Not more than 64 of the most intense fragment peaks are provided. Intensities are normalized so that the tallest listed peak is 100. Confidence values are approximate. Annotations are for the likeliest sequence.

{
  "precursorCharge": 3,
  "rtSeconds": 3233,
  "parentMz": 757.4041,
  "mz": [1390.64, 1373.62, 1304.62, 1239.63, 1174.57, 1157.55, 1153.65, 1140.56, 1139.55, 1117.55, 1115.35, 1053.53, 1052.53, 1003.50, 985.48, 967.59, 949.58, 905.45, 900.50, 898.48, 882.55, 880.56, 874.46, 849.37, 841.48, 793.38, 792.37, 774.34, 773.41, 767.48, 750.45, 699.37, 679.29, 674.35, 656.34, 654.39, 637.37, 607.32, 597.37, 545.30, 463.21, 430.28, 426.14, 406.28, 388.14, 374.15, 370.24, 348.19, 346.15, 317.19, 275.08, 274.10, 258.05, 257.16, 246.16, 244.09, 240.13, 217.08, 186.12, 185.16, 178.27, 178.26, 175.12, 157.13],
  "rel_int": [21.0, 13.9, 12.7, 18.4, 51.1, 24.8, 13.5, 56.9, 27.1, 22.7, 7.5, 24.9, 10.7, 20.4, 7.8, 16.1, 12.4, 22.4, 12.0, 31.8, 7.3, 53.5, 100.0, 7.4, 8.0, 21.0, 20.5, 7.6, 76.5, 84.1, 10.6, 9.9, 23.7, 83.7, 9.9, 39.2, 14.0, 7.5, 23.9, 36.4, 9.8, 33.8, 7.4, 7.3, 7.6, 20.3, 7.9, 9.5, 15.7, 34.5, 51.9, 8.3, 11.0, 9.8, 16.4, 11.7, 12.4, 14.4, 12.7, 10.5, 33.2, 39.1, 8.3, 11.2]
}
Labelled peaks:
y8	874.46
b8	767.48
y6	674.35
y7	773.41
b9	880.56
y11	1174.57
b7	654.39
y5	545.30
y3	317.19
y4	430.28
y11-NH3	1157.55
b6	597.37
y10	1117.55
y13	1390.64
y9	1003.50
y2	246.16
b10	967.59
internal SE	217.08
b7-NH3	637.37
y13-NH3	1373.62
b12	1153.65
b10-H2O	949.58
internal NE	244.09
a2	157.13
b8-NH3	750.45
y6-H2O	656.34
internal AK(cam)	257.16
y1	175.12
internal SEG	274.10
internal IAK(cam)	370.24
y9-H2O	985.48
internal SEGN	388.14
Sequence: AIAK(cam)GVGIISEGNETVEDIAAR (prob. 45%) / (cam)-AIAKGVGIISEGNETVEDIAAR (prob. 25%) / none of these (prob. 30%)
The site of the modification is ambiguous.
Measured neutral mass: 2269.190 Da

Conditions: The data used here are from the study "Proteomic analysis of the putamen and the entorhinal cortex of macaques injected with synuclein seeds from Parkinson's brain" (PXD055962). Putamen and entorhinal cortex patches lysed in RIPA; 5 µg protein short SDS-PAGE, in-gel trypsin digestion, peptide extraction; label-free LC-MS/MS on Orbitrap Fusion Lumos. Sample conditions: organism: Papio (baboon). Proteins were digested with trypsin. Spectra from Orbitrap Fusion Lumos, fragmentation method HCD.